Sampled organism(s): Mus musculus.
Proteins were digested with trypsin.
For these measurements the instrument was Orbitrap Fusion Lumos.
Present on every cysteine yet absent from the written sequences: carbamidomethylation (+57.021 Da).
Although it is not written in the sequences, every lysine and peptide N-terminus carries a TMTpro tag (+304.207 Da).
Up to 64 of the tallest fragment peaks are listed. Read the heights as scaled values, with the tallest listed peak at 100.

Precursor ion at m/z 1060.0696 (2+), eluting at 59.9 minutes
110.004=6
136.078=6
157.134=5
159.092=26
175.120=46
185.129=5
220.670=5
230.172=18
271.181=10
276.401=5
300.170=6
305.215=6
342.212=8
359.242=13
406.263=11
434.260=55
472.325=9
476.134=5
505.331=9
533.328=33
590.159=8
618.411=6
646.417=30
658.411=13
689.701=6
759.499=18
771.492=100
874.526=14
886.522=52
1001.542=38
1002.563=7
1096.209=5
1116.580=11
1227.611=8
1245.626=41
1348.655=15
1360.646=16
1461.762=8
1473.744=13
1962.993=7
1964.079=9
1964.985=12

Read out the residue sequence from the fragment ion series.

Neutral precursor mass: 2118.125 Da, from m/z 1060.0696 at charge 2+.

Take water plus a proton (19.018) as the start and read the y series from the C-terminus:
y1 175.120: +156.102 = R
y3 359.242: +184.122 = a gap that may be A + L/I (this step gives no order)
y4 472.325: +113.083 = L/I
y5 658.411: +186.086 = W
y6 771.492: +113.081 = L/I
y7 886.522: +115.030 = D
y8 1001.542: +115.020 = D
y9 1116.580: +115.038 = D
y10 1245.626: +129.046 = E
y11 1360.646: +115.020 = D
y12 1473.744: +113.098 = L/I
From the last y ion to the intact peptide (MH+): 645.39 = a stretch that the mass alone does not identify

b series (read from the N-terminus; start 1.007, a proton):
b1 434.260: +433.253 = E with the terminal +304.21
b2 533.328: +99.068 = V
b3 646.417: +113.089 = L/I
b4 759.499: +113.082 = L/I
b5 874.526: +115.027 = D
b? 1348.655: +474.129 = a stretch that the mass alone does not identify

Putting the steps together: EVLLDEDDDLWL[gap 184.122]R. This is not a full sequence. L = Leu or Ile.

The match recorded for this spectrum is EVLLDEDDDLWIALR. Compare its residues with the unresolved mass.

AL accounts for the 184.122 gap (calc. 184.121).
Calculated mass 2118.117 Da; observed 2118.125 Da.

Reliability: 99%
Peak identities: 175.12 -> y1, 359.24 -> y3, 472.33 -> y4, 658.41 -> y5, 771.49 -> y6, 886.52 -> y7, 1001.54 -> y8, 1116.58 -> y9, 1245.63 -> y10, 1360.65 -> y11, 1473.74 -> y12, 434.26 -> b1, 533.33 -> b2, 646.42 -> b3, 759.50 -> b4, 874.53 -> b5, 1348.66 -> b9, 271.18 -> y2-NH3, 342.21 -> y3-NH3, 1227.61 -> y10-H2O, 406.26 -> a1, 505.33 -> a2, 618.41 -> a3, 157.13 -> int. IA-CO, 185.13 -> int. IA, 159.09 -> immonium W, 305.22 -> whole tag